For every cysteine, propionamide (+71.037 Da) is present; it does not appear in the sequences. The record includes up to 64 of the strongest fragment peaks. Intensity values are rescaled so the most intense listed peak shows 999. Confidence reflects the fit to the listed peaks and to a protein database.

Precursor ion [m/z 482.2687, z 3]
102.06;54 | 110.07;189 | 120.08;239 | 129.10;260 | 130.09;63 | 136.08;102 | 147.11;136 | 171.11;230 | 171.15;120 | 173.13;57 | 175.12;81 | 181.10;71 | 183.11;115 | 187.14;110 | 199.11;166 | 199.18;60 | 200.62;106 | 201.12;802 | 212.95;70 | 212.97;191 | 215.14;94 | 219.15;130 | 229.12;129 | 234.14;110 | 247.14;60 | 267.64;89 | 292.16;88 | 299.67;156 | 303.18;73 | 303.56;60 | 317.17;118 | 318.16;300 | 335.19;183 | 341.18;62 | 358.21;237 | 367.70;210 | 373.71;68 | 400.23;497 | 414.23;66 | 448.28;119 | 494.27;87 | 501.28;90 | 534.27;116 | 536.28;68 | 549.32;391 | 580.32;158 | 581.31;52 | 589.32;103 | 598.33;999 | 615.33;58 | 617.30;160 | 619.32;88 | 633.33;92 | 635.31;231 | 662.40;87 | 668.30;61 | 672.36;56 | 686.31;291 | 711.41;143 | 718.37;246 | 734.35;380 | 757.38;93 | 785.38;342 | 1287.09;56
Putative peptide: TPEAVHVLPTPAGR - 99%
Modified residues: none; Monoisotopic mass: 1443.7834 Da; Explained intensity: 41%; Bonds covered: 9 of 13; Protein: Multidrug and toxin extrusion protein (SLC47A2, A0A3Q1MWZ9); Protein positions: 521-534; Observed mass: 1443.784 Da
Assigned peaks: immonium E (102.06), immonium H (110.07), a2 (171.11), y1 (175.12), b2-H2O (181.10), b2 (199.11), y4(2+) (200.62), y6(2+) (299.67), y3 (303.18), b6(2+) (318.16), b7(2+) (367.70), y4 (400.23), y5 (501.28), int(PEAVH) (534.27), y6-H2O (580.32), y6-NH3 (581.31), y6 (598.33), y12-NH3(2+) (615.33), b6-H2O (617.30), int(PEAVHV) (633.33), b6 (635.31), y13(2+) (672.36), y7 (711.41)

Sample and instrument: Sample source (organism): Bos taurus. Sample details: strain: German Holstein; material: kidney cortex and medulla; medium: total mixed ration, 15% crude protein. The enzyme used for digestion was trypsin. Acquired on Q Exactive HF.